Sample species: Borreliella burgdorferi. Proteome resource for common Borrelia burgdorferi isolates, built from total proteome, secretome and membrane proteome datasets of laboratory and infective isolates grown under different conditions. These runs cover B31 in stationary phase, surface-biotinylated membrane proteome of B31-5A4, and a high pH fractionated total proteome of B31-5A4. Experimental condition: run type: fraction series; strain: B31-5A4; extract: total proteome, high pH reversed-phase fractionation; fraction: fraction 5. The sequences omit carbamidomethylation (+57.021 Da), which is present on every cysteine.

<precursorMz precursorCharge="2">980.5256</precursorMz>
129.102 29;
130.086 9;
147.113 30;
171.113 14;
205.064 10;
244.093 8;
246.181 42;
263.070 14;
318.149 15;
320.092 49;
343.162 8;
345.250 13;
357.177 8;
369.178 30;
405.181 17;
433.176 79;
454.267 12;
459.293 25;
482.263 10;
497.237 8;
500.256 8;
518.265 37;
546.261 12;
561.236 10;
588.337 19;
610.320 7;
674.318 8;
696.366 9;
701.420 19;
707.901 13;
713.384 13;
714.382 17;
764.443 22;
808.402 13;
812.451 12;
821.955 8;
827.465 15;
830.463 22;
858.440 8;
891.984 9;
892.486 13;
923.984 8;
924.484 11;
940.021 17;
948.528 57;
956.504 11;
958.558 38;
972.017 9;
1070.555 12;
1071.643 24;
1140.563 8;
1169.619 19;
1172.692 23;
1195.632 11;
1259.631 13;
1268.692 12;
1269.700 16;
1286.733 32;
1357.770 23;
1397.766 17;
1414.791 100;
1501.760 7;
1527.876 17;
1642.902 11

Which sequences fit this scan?
IGM[Oxidation]DIGANTLKEIENVVK
ID confidence: high, 99%

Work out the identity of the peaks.
y1 +K at 147.113; y2 +V at 246.181; y3 +V at 345.250; y4 +N at 459.293; y5 +E at 588.337; y6 +I at 701.420; y7 +E at 830.463; y8 +K at 958.558; y9 +L at 1071.643; y10 +T at 1172.692; y11 +N at 1286.733; y12 +A at 1357.770; y13 +G at 1414.791; y13^2 at 707.901; y14 +I at 1527.876; y14^2 at 764.443; y15 +D at 1642.902; y15^2 at 821.955; y17^2 +GM[Oxidation] at 923.984; b2 +IG at 171.113; b3 +M[Oxidation] at 318.149; b4 +D at 433.176; b5 +I at 546.261; b7 +GA at 674.318; b12 at 1259.631; b14 +IE at 1501.760; b15^2 +N at 808.402; y1-18 at 129.102; y1-17 at 130.086; y7-18 at 812.451; y11-17 at 1269.700; y13-17 at 1397.766; y17-64^2 at 891.984; b4-64 at 369.178; b5-64 at 482.263; b7-64 at 610.320; b12-64 at 1195.632; a4 at 405.181; a5 at 518.265; precursor-64^2 at 948.528; precursor-17^2 at 972.017; internal-GM[Oxidation] at 205.064; internal-EN at 244.093; internal-M[Oxidation]D at 263.070; internal-GM[Oxidation]D at 320.092; internal-ENV at 343.162; internal-IEN at 357.177; y17-64^2 iso1 at 892.486; y17^2 iso1 at 924.484

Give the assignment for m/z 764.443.
That peak, m/z 764.443, is y14^2: the last 14 residues (IGANTLKEIENVVK), charge 2+.